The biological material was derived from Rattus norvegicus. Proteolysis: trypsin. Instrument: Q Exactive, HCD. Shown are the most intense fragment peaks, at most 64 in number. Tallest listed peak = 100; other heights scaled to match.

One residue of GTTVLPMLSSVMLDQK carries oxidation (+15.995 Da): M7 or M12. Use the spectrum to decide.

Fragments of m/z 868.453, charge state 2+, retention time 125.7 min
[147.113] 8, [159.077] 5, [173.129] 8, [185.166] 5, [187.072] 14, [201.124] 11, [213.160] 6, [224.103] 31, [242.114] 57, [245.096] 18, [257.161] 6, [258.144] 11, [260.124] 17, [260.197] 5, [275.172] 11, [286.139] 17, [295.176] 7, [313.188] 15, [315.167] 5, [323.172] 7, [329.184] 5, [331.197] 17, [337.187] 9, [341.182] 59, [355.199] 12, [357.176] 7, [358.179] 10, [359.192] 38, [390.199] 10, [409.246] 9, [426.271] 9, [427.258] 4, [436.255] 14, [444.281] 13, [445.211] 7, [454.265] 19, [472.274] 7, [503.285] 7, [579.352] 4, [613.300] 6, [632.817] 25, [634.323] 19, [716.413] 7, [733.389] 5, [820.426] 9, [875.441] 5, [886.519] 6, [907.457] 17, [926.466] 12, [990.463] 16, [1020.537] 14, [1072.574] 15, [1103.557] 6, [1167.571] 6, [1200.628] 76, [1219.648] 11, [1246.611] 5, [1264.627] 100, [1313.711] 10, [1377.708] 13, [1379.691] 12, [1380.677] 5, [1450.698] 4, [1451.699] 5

When tested against y5 at 634.323, y8 at 907.457 and y9 at 1020.537, the placement at M7 holds and the placement at M12 does not. The answer is M7, corresponding to GTTVLPM(+15.99)LSSVMLDQK.

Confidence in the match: secure
Peak annotations:
m/z 147.113: y1
m/z 275.172: y2
m/z 390.199: y3
m/z 503.285: y4
m/z 634.323: y5
m/z 733.389: y6
m/z 820.426: y7
m/z 907.457: y8
m/z 1020.537: y9
m/z 1167.571: y10
m/z 1264.627: y11
m/z 632.817: y11++
m/z 1377.708: y12
m/z 159.077: b2
m/z 260.124: b3
m/z 359.192: b4
m/z 472.274: b5
m/z 257.161: y2-H2O
m/z 258.144: y2-NH3
m/z 1200.628: y11-CH4SO
m/z 1246.611: y11-H2O
m/z 1313.711: y12-CH4SO
m/z 242.114: b3-H2O
m/z 341.182: b4-H2O
m/z 454.265: b5-H2O
m/z 331.197: a4
m/z 444.281: a5
m/z 173.129: internal TV-CO
m/z 185.166: internal VL-CO
m/z 201.124: internal TV
m/z 213.160: internal VL
m/z 245.096: internal PM(+15.99)
m/z 357.176: internal LDQ
m/z 358.179: internal LPM(+15.99)
m/z 445.211: internal PM(+15.99)LS